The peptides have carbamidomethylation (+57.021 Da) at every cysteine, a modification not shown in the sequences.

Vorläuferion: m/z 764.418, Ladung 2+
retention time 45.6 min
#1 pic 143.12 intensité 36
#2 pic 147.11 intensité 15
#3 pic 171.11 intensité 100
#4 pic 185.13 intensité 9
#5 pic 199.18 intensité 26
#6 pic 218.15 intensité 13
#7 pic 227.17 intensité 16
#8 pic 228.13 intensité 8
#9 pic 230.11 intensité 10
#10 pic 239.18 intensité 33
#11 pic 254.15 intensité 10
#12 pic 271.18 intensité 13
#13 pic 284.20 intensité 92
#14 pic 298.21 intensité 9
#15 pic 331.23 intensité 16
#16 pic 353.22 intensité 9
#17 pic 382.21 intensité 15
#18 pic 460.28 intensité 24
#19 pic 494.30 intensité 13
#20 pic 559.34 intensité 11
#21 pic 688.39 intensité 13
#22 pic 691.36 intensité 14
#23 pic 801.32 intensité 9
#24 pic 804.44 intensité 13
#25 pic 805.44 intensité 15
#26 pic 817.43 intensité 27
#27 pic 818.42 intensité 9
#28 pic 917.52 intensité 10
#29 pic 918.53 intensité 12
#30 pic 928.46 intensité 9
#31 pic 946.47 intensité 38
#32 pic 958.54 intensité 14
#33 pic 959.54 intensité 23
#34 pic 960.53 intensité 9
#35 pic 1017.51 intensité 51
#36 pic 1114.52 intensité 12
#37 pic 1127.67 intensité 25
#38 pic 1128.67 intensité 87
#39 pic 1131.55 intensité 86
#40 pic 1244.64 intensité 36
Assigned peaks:
143.12  a2
147.11  y1
171.11  b2
185.13  AL internal
199.18  LL-CO internal
218.15  y2
227.17  LL internal
228.13  LN internal
284.20  b3
298.21  ALL internal
331.23  y3
460.28  y4
494.30  b5-NH3
559.34  y5
688.39  y6
817.43  y7
928.46  y8-H2O
946.47  y8
1017.51  y9
1114.52  y10-NH3
1131.55  y10
1244.64  y11
Proposed peptide: VALLNAEEEVELAK
Est. probability: 0.99
Share of listed intensity explained: 67%; Organism: Amycolatopsis mediterranei; Measured neutral mass: 1526.821 Da; Residues whose order the peaks leave open: V1-A2

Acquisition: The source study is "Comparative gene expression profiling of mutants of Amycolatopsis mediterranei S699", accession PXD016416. Sample source (organism): Amycolatopsis mediterranei S699. Sample details: material: cells. Proteins were digested with trypsin. Analysis was carried out on Q Exactive.